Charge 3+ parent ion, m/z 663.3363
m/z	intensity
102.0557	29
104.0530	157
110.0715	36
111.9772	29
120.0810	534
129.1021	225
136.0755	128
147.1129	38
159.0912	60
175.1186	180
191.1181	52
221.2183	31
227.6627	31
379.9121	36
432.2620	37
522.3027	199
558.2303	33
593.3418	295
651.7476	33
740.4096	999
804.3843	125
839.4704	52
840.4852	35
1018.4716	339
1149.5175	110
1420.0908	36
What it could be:
  KFGVEQDVDMVFASFIR | 99%
Elemental formula: C91H138N22O26S
Cleavages seen: 8 of 16
From protein: Pyruvate kinase PKM (PKM, P14618)
Location: 230-246
Protein's organism: Homo sapiens
Measured neutral mass: 1986.987 Da
Cleavage: one end was not made by the enzyme
Order not fixed by the main ion series: K1-V4, E5-D7, V8-D9, S14-I16
Annotated peaks:
y1+ 175.12
y4+ 522.30
y5+ 593.34
y6+ 740.41
y7+ 839.47
b4+ 432.26
b7+ 804.38
b9+ 1018.47
b10+ 1149.52
Imm-E 102.06
Imm-M 104.05
Imm-F 120.08

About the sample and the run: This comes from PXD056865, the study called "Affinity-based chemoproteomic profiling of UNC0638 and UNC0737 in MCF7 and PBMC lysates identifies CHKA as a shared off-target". The sample is from Homo sapiens. Peptides were generated by digestion with trypsin. Mass spectrometer: Q Exactive. Fragments with a clear isotope pattern were recalculated as singly charged ions.